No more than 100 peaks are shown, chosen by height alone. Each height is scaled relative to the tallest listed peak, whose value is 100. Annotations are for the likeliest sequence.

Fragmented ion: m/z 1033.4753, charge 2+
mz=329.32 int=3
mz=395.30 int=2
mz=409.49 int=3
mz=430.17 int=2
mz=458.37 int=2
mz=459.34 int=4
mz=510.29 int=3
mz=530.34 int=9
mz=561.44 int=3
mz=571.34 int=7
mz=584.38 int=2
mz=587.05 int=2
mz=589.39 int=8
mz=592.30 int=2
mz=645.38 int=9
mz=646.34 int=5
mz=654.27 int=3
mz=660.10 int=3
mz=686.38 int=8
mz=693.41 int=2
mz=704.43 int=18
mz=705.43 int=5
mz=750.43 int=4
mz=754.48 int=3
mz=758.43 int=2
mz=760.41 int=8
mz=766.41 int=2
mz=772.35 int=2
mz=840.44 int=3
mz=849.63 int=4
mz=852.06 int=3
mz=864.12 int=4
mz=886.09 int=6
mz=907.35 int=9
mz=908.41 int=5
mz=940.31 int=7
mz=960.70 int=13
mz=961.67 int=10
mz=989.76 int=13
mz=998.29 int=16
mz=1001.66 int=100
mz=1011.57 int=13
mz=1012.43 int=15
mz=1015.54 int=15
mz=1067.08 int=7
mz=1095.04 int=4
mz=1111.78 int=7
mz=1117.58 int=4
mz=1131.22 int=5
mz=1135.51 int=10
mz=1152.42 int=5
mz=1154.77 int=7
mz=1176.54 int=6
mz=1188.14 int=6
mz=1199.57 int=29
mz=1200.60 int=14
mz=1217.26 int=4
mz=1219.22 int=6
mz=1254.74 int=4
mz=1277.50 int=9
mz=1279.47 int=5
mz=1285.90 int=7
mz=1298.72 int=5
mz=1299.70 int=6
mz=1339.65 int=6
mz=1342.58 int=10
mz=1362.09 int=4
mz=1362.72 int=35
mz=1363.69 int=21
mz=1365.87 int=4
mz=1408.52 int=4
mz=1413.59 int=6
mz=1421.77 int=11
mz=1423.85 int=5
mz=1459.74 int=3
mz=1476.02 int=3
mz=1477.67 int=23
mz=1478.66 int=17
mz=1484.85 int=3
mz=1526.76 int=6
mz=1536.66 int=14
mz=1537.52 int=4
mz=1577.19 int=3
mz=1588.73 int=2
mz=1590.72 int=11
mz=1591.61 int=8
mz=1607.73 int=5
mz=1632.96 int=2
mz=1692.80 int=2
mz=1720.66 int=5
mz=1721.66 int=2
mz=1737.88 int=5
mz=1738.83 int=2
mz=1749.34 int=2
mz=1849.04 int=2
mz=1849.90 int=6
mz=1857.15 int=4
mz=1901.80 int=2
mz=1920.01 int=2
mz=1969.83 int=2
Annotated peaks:
530.34	y5
645.38	y6 +D
760.41	y7 +D
907.35	y8 +M[Oxidation]
1199.57	y10 +YE
1362.72	y11 +Y
1477.67	y12 +D
1590.72	y13 +I
1737.88	y14 +F
589.39	b5
704.43	b6 +D
1421.77	b11
1536.66	b12 +D
1607.73	b13 +A
1920.01	b16 +LQA
960.70	b16(2+)
458.37	b4-H2O
571.34	b5-H2O
686.38	b6-H2O
1012.43	b8-H2O
1901.80	b16-H2O
561.44	a5
1692.80	a14
646.34	y6+i
705.43	b6+i
908.41	y8+i
1200.60	y10+i
1363.69	y11+i
1478.66	y12+i
1537.52	b12+i
1591.61	y13+i
1738.83	y14+i
Suggested sequence: [Formyl]-KTAFIDYYEM[Oxidation]DDALQAK
Conf.: favoured
Lower-ranked matches: KT[Formyl]AFIDYYEM[Oxidation]DDALQAK - outside chance
Neutral mass: 2064.936 Da

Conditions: The sample originates from Arabidopsis thaliana. Cleaved with trypsin. Instrument used: LTQ Orbitrap Velos. Fragment masses are of low resolution, good to about 0.5 m/z.